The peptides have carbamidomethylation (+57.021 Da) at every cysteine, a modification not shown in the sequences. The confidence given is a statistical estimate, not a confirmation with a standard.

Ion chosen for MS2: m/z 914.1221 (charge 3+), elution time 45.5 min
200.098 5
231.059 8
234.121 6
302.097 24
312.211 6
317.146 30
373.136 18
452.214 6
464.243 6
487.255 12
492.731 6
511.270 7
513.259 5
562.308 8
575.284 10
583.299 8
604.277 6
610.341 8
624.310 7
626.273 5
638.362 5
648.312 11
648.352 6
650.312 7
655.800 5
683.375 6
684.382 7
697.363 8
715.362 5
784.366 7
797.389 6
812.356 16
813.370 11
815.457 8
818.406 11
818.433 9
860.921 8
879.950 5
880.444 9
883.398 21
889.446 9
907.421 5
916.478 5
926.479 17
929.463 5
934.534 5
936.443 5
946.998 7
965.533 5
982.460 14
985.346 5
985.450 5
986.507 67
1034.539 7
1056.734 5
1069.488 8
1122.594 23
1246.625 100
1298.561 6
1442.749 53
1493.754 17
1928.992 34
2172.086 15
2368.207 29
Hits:
  DDAAPVGWAVSTQPVPYPAAVAAMEAR (99%)
Modifications: none
Explained intensity: 63%
Backbone bonds with an ion: 16 of 26
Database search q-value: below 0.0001
Measured neutral mass: 2739.344 Da
Order not fixed by the main ion series: P5-V6, T12-Q13, P14-V15, A20-V21, A22-R27
Ions assigned: y12 at 1246.625, y10 at 986.507, y14 at 1442.749, y19 at 1928.992, STQ internal at 317.146, y23 at 2368.207, b3 at 302.097, b9 at 883.398, b4 at 373.136, b8 at 812.356, y21 at 2172.086, b10 at 982.460, y8 at 818.406, y6 at 648.312, y11^2 at 575.284, y17^2 iso1 at 880.444, y9 at 889.446, b11 at 1069.488, b2 at 231.059, a8 at 784.366, y17^2 at 879.950, b7 at 626.273, y18^2 at 929.463

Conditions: This sample is of Caulobacter vibrioides NA1000 origin. Experimental condition: strain: NA1000; material: whole cells. The digest was prepared with trypsin. The instrument in this experiment was timsTOF Pro.